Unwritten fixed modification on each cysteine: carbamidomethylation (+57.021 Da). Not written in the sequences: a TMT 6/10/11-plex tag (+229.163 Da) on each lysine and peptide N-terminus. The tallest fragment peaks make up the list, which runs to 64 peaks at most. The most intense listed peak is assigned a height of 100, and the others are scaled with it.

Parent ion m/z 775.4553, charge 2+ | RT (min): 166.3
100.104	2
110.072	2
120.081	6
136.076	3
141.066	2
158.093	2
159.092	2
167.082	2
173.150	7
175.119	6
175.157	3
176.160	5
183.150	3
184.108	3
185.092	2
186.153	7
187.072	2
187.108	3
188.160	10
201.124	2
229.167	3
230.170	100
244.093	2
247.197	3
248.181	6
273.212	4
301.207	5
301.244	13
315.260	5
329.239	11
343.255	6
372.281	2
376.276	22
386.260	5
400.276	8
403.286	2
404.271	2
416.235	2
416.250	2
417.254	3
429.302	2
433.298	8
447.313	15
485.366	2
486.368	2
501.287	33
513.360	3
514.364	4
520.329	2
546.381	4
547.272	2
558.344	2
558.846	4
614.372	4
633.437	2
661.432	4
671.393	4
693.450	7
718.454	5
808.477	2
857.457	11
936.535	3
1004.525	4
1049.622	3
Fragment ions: 120.081 (immonium F) | 230.170 (intact tag) | 244.093 (GAD internal) | 301.244 (a1) | 329.239 (b1) | 376.276 (y1) | 386.260 (b2) | 429.302 (y2-H2O) | 447.313 (y2) | 501.287 (b3) | 546.381 (y3) | 614.372 (b4) | 671.393 (b5) | 693.450 (y4) | 808.477 (y5) | 857.457 (b7) | 936.535 (y7) | 1004.525 (b8) | 1049.622 (y8)
Rank 1: VGDLGADFVAK [near certain, 99%]
Elemental formula: C65[13C]8H118N14[15N]2O20
Calculated monoisotopic mass: 1548.8917 Da
Mass error: +2.8 ppm
Intensity explained: 61%
Bonds covered: 10 of 10
Precursor neutral mass: 1548.896 Da

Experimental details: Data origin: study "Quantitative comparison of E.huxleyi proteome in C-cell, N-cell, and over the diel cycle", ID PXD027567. Biological source: Emiliania huxleyi. The sample was digested using trypsin. MS instrument: Q Exactive HF | fragmentation: HCD.